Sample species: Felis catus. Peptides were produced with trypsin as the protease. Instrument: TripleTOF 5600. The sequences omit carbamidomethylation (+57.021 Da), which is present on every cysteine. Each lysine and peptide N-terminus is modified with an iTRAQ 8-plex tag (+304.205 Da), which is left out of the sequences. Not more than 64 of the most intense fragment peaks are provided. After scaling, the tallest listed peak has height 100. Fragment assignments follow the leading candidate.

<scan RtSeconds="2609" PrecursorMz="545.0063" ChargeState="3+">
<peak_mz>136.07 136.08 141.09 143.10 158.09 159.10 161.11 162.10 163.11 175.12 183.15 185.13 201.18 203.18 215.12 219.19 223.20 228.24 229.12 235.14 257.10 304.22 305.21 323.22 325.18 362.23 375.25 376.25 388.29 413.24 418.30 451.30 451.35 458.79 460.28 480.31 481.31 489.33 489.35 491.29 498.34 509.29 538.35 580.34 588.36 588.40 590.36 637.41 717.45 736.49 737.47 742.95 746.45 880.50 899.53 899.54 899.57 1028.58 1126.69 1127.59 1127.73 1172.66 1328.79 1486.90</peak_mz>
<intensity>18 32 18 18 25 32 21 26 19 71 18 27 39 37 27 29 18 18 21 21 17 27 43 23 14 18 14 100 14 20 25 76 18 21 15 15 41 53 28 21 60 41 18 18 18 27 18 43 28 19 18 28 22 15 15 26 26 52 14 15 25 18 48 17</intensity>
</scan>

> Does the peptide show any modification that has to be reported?
No modifications to list.

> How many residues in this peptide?
11 residues.

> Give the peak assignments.
136.08: imm(Y), 158.09: y1-NH3, 175.12: y1, 376.25: b1, 458.79: y7^2+, 481.31: y4-NH3, 489.33: b2, 498.34: y4, 588.40: b3, 637.41: y5-NH3, 717.45: b4, 736.49: y6-NH3, 880.50: b5, 899.54: y7-NH3, 1028.58: y8-NH3, 1126.69: y9-H2O, 1328.79: b9-NH3

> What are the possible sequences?
  ALVEYVRPLLR | almost certain, 99%

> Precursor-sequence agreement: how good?
Referenced to the computed m/z of 545.0083, the error is -3.6 ppm.

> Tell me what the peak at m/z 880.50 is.
The signal at m/z 880.50 is annotated b5: the first 5 residues (ALVEY), charge 1+.

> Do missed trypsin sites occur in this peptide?
None were missed.

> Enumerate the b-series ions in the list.
b1, b2, b3, b4 and b5.